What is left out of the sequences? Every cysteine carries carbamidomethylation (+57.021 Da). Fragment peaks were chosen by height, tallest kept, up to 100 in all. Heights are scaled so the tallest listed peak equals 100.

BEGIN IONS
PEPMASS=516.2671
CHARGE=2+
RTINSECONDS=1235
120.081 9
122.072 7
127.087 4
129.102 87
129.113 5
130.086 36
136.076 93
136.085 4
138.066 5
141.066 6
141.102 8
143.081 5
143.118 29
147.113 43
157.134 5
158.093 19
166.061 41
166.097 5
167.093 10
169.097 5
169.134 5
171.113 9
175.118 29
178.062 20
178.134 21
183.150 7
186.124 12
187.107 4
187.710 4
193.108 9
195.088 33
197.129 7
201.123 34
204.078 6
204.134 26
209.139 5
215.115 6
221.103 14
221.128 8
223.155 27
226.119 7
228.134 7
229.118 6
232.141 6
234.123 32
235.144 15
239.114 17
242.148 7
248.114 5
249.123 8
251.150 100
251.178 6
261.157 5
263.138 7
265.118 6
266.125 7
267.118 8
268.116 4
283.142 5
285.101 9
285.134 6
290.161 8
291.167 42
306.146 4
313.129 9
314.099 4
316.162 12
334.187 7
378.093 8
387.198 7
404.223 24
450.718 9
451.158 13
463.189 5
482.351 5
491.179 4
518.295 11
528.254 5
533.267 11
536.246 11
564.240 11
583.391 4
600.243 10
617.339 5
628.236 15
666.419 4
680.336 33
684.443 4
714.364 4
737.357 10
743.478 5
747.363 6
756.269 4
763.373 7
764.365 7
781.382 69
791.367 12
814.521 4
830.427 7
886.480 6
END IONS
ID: LHTFEATGR - 99%
Modifications: none | Theoretical neutral mass: 1030.5196 Da | Error: +0.1 ppm | Intensity explained: 27% | Backbone bonds with an ion: 6 of 8 | Protein: D-serine deaminase activator (LysR-family transcriptional regulator) (dsdC, B4EUC2) | Protein positions: 22-30 | Taxon: Proteus mirabilis
Peak annotations:
* 175.118 = y1
* 232.141 = y2
* 404.223 = y4
* 533.267 = y5
* 680.336 = y6
* 781.382 = y7
* 251.150 = b2
* 158.093 = y1-17
* 215.115 = y2-17
* 316.162 = y3-17
* 387.198 = y4-17
* 763.373 = y7-18
* 450.718 = y8-18^2
* 334.187 = b3-18
* 223.155 = a2
* 120.081 = immonium F
* 129.113 = immonium R

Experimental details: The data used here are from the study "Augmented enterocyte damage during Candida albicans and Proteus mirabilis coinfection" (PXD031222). Species in the dataset: Candida albicans and Proteus mirabilis HI4320. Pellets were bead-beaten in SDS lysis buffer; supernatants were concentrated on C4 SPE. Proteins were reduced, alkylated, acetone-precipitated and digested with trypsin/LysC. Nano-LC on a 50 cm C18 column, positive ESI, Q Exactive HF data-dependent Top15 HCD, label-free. Digestion protease: trypsin. MS instrument: Q Exactive HF.